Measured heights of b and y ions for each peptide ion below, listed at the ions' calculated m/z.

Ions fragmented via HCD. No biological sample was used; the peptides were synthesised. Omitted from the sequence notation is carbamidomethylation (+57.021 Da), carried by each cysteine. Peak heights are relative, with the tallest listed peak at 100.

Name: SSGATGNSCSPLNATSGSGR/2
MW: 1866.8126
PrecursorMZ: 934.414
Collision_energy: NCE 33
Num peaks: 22
175.071 3 b2
175.119 14 y1
232.093 12 b3
232.140 10 y2
303.130 8 b4
319.172 5 y3
376.194 17 y4
404.178 5 b5
463.226 29 y5
564.274 31 y6
575.242 4 b7
635.311 31 y7
662.274 4 b8
749.354 29 y8
862.438 8 y9
959.490 100 y10
1046.522 46 y11
1206.553 40 y12
1293.585 42 y13
1407.628 16 y14
1464.650 30 y15
1565.697 8 y16

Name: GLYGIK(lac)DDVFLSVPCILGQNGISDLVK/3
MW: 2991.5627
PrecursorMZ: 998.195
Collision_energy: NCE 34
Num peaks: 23
147.113 21 y1
171.113 9 b2
246.181 17 y2
334.176 10 b3
359.265 14 y3
391.198 17 b4
474.292 11 y4
504.282 12 b5
561.324 32 y5
674.408 6 y6
704.398 9 b6
731.430 22 y7
819.425 10 b7
845.473 29 y8
934.452 15 b8
973.531 12 y9
982.016 4 b17^2
1030.553 100 y10
1033.520 29 b9
1143.637 56 y11
1180.589 21 b10
1256.721 22 y12
1380.705 6 b12

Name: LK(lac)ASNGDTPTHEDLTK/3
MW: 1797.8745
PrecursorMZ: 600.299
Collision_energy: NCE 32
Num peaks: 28
147.113 88 y1
248.160 17 y2
314.207 94 b2
361.245 26 y3
371.690 14 y6^2
385.245 15 b3
430.211 1 b8^2
470.740 29 y8^2
476.271 12 y4
478.738 7 b9^2
521.264 47 y9^2
529.262 34 b10^2
586.320 2 b5
597.791 6 b11^2
605.314 10 y5
662.312 1 b12^2
664.310 10 y12^2
707.826 17 y13^2
742.373 17 y6
743.344 100 y14^2
776.368 5 b14^2
843.402 19 y15^2
843.421 19 y7
859.416 5 b8
940.473 59 y8
1041.521 5 y9
1213.570 5 y11
1414.645 2 y13

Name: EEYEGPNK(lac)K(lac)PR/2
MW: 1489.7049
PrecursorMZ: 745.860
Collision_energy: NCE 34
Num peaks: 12
175.119 37 y1
259.092 34 b2
272.172 48 y2
442.253 16 y6^2
470.764 14 y7^2
472.288 23 y3
672.404 18 y4
786.447 12 y5
883.500 47 y6
940.521 100 y7
1069.564 31 y8
1232.627 11 y9

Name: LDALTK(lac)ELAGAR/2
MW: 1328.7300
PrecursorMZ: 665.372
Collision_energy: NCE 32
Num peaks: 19
175.119 28 y1
229.118 63 b2
246.156 13 y2
300.155 89 b3
303.178 23 y3
374.215 32 y4
408.732 4 y7^2
413.239 3 b4
459.256 10 y8^2
487.299 24 y5
514.287 8 b5
551.317 3 y10^2
616.341 46 y6
714.403 4 b6
816.457 57 y7
917.505 100 y8
1030.589 20 y9
1101.626 13 y10
1216.653 8 y11

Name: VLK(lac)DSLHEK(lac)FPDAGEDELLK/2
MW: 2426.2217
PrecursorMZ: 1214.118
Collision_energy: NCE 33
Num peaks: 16
147.113 75 y1
213.160 11 b2
260.197 100 y2
373.281 24 y3
413.276 26 b3
502.324 27 y4
528.303 14 b4
617.350 20 y5
865.478 40 b7
874.452 50 y8
994.520 47 b8
1086.531 61 y10
1194.636 62 b9
1233.600 23 y11
1341.705 59 b10
1553.785 14 b12

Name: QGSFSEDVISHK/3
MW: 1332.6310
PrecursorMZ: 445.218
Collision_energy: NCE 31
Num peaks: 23
147.113 55 y1
186.087 5 b2
186.106 1 y3^2
242.648 17 y4^2
273.119 5 b3
284.172 33 y2
292.182 11 y5^2
349.695 12 y6^2
371.204 100 y3
414.217 8 y7^2
420.188 6 b4
457.733 42 y8^2
484.288 94 y4
507.220 4 b5
531.267 18 y9^2
574.783 1 y10^2
583.356 38 y5
636.262 5 b6
698.383 53 y6
751.289 6 b7
827.426 14 y7
914.458 21 y8
1061.526 1 y9